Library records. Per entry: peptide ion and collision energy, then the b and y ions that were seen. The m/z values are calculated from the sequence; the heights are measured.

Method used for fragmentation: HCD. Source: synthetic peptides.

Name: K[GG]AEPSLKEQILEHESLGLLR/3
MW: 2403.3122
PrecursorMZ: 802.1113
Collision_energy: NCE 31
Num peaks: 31
175.119 8 y1
288.203 3 y2
314.182 17 b2
443.225 46 b3
458.309 5 y4
462.767 17 y8++
527.288 3 y9++
563.299 6 b9++
571.393 4 y5
583.830 5 y10++
640.372 3 y11++
658.425 19 y6
676.383 4 b11++
740.904 3 b12++
768.923 4 y13++
787.467 18 y7
809.433 4 b13++
832.970 9 y14++
873.955 5 b14++
889.512 6 y15++
917.471 4 b15++
924.526 24 y8
933.028 4 y16++
981.555 100 y17++
1046.076 23 y18++
1053.569 22 y9
1081.594 12 y19++
1166.653 19 y10
1238.674 3 b10
1407.795 4 y12
1536.838 5 y13

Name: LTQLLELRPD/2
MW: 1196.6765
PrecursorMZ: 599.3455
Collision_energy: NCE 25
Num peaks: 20
215.139 26 b2
231.098 98 y2
343.198 51 b3
371.708 4 y6++
387.199 42 y3
456.282 50 b4
484.300 38 b8++
492.280 55 y8++
500.283 45 y4
532.827 3 b9++
542.803 18 y9++
569.366 22 b5
629.325 93 y5
698.408 17 b6
742.409 100 y6
811.492 7 b7
855.493 64 y7
967.594 69 b8
983.552 33 y8
1084.600 7 y9

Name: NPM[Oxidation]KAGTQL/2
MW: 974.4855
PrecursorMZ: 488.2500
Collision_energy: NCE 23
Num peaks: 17
132.102 8 y1
212.103 6 b2
260.160 4 y2
359.138 2 b3
361.208 1 y3
382.702 3 y7++
418.230 3 y4
422.703 13 b8++
431.229 100 y8++
487.233 1 b4
489.267 4 y5
558.270 2 b5
617.362 7 y6
716.340 3 b7
764.397 11 y7
844.398 2 b8
861.450 1 y8

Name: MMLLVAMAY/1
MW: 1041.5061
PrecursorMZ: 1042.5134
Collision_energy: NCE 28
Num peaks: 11
182.081 2 y1
253.118 7 y2
263.088 34 b2
376.172 100 b3
384.159 5 y3
489.256 59 b4
554.264 3 y5
588.325 31 b5
659.362 74 b6
790.402 15 b7
861.440 6 b8

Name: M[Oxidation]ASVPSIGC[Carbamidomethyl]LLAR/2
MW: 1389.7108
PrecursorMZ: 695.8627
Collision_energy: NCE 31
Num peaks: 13
175.119 3 y1
219.080 42 b2
246.156 2 y2
306.112 11 b3
405.180 2 b4
493.776 7 y9++
689.376 9 y6
802.460 3 y7
889.492 5 y8
986.545 100 y9
1085.614 7 y10
1172.646 9 y11
1243.683 1 y12

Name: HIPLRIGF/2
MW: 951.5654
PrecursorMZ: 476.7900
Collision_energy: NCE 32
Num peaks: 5
166.086 2 y1
251.150 24 b2
605.377 1 y5
702.430 100 y6
815.514 6 y7

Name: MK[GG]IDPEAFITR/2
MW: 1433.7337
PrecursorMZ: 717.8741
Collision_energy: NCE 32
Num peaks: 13
175.119 5 y1
276.167 4 y2
374.186 19 b2
389.251 4 y3
487.270 13 b3
536.319 3 y4
602.297 8 b4
607.356 8 y5
652.354 6 y10++
833.452 100 y7
948.479 42 y8
1046.498 2 b8
1061.563 54 y9

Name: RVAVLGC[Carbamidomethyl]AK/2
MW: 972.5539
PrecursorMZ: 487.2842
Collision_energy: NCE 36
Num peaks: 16
147.113 68 y1
218.150 56 y2
270.187 4 b5++
298.698 13 b6++
327.214 10 b3
378.181 15 y3
426.282 78 b4
435.202 28 y4
539.366 56 b5
548.286 13 y5
596.388 100 b6
647.354 3 y6
718.392 12 y7
756.419 60 b7
817.460 4 y8
827.456 26 b8

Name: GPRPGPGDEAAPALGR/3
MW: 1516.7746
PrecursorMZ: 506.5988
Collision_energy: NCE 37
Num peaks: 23
155.081 6 b2
175.119 8 y1
232.140 5 y2
257.161 28 y5++
281.658 2 b6++
311.183 11 b3
328.198 4 y7++
345.224 13 y3
367.683 9 b8++
416.262 24 y4
432.204 11 b9++
465.257 9 b5
467.723 8 b10++
503.241 2 b11++
513.314 100 y5
584.352 20 y6
619.331 6 b7
655.389 13 y7
734.358 25 b8
784.431 2 y8
863.401 18 b9
934.438 10 b10
1005.475 5 b11